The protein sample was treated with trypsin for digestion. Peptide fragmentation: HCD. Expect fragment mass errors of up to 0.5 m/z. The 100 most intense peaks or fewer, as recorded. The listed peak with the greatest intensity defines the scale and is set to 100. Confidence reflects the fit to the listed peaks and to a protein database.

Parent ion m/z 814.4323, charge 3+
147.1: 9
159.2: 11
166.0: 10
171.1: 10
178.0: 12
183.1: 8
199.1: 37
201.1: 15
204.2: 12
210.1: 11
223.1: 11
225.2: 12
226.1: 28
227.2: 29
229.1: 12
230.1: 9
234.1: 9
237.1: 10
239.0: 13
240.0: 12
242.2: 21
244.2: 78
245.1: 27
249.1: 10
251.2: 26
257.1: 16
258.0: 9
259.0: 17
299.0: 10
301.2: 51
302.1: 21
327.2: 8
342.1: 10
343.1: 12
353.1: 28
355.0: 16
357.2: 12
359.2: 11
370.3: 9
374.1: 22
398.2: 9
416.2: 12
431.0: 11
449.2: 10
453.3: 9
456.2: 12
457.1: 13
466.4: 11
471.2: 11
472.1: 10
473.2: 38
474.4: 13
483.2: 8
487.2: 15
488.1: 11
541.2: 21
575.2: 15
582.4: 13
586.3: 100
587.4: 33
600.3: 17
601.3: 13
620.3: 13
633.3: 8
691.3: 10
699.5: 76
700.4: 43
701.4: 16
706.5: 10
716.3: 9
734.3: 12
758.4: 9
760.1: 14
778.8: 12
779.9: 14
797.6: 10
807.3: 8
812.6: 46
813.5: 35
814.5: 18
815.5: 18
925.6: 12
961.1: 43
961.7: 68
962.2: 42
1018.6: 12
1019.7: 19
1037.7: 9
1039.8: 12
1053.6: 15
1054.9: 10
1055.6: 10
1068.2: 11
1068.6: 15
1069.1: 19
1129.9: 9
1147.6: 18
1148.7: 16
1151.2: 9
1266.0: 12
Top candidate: ILDEEVFEGDIQQLLIIGD(cam)PK [70%]; another sequence or form [30%]
Observed mass: 2440.275 Da
Peak assignments:
y1 147.1
a2 199.1
b2 227.2
y2 244.2
y3-H2O 398.2
y3 416.2
b4-H2O 453.3
y4-NH3 456.2
y4 473.2
y4 iso1 474.4
b5-H2O or y10-H2O++ 582.4
y5 586.3
y5 iso1 587.4
b5 600.3
y6 699.5
y6 iso1 700.4
y13++ 734.3
y8 925.6
y9 1053.6
b10 1147.6
b10 iso1 1148.7